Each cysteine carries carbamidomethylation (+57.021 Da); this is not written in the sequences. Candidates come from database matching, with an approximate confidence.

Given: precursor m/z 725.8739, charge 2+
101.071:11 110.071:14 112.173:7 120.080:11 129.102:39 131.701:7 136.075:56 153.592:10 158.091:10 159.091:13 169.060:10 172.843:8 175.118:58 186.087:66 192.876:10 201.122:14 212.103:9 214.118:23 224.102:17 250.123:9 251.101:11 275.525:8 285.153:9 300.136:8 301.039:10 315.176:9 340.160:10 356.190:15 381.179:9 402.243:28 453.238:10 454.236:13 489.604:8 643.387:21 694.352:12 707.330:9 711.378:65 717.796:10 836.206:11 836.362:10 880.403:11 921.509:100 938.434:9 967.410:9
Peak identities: [(175.118, "y1+"), (402.243, "y4+"), (711.378, "y7+"), (356.190, "y7++"), (921.509, "y9+"), (186.087, "b2+"), (285.153, "b3+"), (694.352, "y7-NH3+"), (169.060, "b2-NH3+"), (158.091, "a2+"), (214.118, "VN internal"), (101.071, "immonium Q")]
Match: GQVNMPIPPDAVGR [high]
Mods: none
Chemical formula: C62H103N19O19S
Calculated monoisotopic mass: 1449.7398 Da
Mass error: -4.5 ppm
Explained intensity: 50%
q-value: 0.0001
Protein: Uncharacterized protein (NITMOv2_4834, A0A0K2GKQ2)
Location: 208-221
Species: Nitrospira moscoviensis
Precursor neutral mass: 1449.733 Da

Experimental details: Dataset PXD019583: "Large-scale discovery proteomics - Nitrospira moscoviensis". Sample source (organism): Nitrospira moscoviensis. Experimental condition: run type: fraction series; strain: M-1; genome: NZ_CP011801.1; material: cells; medium: NOB mineral salts medium with nitrite; setting: membrane bioreactor, steady state; extract: soluble protein fraction, high pH reversed-phase fractionated; fraction: high pH fraction 4. Enzyme used for proteolysis: trypsin. The peptides were measured on Q Exactive.